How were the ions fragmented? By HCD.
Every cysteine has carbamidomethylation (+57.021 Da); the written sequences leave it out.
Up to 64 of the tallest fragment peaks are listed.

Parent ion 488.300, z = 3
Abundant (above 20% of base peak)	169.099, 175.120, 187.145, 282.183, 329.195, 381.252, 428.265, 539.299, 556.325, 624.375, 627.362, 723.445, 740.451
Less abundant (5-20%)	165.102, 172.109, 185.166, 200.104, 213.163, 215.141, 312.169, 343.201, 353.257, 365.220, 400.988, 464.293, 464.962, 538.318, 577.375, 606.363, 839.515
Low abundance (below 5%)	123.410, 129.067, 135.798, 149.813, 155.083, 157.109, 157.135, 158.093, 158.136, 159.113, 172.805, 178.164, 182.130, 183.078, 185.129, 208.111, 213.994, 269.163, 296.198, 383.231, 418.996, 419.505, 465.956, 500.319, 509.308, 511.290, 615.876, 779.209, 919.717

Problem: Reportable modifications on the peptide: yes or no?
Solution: No modification to report.

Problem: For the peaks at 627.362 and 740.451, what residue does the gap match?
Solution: The distance between the peaks is 113.089, which fits the residue mass of leucine or isoleucine (L/I), 113.084.

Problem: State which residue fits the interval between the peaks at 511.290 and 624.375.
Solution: Observed 113.085, residue mass 113.084, matched to leucine or isoleucine (L/I).

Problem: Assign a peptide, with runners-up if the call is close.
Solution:
- TLQPALVLAQVPGR: 0.99

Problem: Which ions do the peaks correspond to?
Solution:
mz,ion
155.08,internal PG
157.11,y1-H2O+
157.14,internal AL-CO
158.09,y1-NH3+
165.10,y3++
169.10,internal PA
172.11,internal AQ-CO
175.12,y1+
185.13,internal AL
185.17,internal LV-CO
187.15,a2+
200.10,internal AQ
213.16,internal LV
215.14,b2+
282.18,internal PAL
312.17,y3-NH3+
329.20,y3+
343.20,b3+
381.25,internal PALV
428.27,y4+
511.29,b5+
539.30,y5-NH3+
556.33,y5+
606.36,b6-H2O+
624.38,b6+
627.36,y6+
723.45,b7+
740.45,y7+
839.52,y8+

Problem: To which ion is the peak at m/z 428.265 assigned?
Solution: Ion y4+ is the peak at m/z 428.265: the last 4 residues (VPGR), charge 1+.

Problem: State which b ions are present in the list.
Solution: b2, b3, b5, b6 and b7.

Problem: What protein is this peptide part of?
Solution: Acyl carrier protein, mitochondrial (NDUFAB1, O14561), residues 47 to 60.